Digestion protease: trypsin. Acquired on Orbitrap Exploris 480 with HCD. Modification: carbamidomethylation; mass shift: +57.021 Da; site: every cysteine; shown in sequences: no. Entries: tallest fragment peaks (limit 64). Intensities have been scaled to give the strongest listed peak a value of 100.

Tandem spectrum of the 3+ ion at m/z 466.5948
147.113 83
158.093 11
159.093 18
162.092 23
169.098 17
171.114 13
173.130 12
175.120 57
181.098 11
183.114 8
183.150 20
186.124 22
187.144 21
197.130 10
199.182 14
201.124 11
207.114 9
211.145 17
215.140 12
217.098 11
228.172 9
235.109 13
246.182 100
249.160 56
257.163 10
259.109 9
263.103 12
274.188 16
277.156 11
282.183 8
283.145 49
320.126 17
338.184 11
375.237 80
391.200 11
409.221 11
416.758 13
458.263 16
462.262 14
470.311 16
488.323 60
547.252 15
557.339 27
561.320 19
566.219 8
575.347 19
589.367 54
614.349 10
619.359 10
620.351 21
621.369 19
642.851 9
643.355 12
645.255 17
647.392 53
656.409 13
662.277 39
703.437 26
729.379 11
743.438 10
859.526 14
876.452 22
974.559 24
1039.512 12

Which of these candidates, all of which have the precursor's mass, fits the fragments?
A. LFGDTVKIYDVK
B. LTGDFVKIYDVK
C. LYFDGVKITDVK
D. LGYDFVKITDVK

(C)
Matched b and y ions: 3 for A, 4 for B, 10 for C and 7 for D.

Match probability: 99%
Ions assigned:
246.182,y2
147.113,y1
249.160,a2
557.339,y5-H2O
703.437,y6
974.559,y9
575.347,y5
561.320,y10²⁺
320.126,int. FDG
458.263,int. KITD
462.262,y4
859.526,y8
643.355,y11²⁺+i
277.156,b2
642.851,y11²⁺
228.172,y2-H2O